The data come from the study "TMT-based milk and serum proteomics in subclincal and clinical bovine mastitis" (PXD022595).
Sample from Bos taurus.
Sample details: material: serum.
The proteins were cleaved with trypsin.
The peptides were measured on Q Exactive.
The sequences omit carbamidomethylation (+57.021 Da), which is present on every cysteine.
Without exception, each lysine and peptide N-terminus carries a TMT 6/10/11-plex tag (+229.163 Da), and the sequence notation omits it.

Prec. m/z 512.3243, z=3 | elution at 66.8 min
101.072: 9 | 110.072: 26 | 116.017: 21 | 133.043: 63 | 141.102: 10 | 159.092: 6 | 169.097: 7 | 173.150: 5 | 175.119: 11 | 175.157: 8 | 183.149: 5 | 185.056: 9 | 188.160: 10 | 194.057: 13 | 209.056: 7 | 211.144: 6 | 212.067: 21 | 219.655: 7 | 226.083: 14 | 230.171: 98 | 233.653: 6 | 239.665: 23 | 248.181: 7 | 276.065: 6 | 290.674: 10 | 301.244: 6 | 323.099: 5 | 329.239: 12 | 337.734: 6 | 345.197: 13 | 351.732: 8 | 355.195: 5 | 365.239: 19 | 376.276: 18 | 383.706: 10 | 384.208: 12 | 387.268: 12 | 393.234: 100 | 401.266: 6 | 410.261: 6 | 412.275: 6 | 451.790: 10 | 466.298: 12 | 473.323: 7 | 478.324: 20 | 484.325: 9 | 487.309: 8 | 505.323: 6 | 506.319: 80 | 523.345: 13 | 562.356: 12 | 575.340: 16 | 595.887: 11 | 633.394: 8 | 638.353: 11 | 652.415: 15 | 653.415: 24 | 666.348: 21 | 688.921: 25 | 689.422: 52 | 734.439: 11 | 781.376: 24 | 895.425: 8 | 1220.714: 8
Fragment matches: 376.28 = y1; 562.36 = y2; 633.39 = y3; 734.44 = y4; 595.89 = y6++; 345.20 = b1; 351.73 = b2++; 401.27 = b3++; 451.79 = b4++; 487.31 = b5++; 506.32 = precursor-H2O+++; 159.09 = immonium W; 230.17 = cleaved tag
Assignment: DKVTAWK
P(correct): 99%
Molecular formula: C63[13C]12H122N13[15N]3O17 | Precursor mass error: +1.5 ppm | Explained intensity: 27% | Bond coverage: 6 of 6 | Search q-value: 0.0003 | Protein match: Inter-alpha-trypsin inhibitor heavy chain H1 (ITIH1, Q0VCM5) | Species: Bos taurus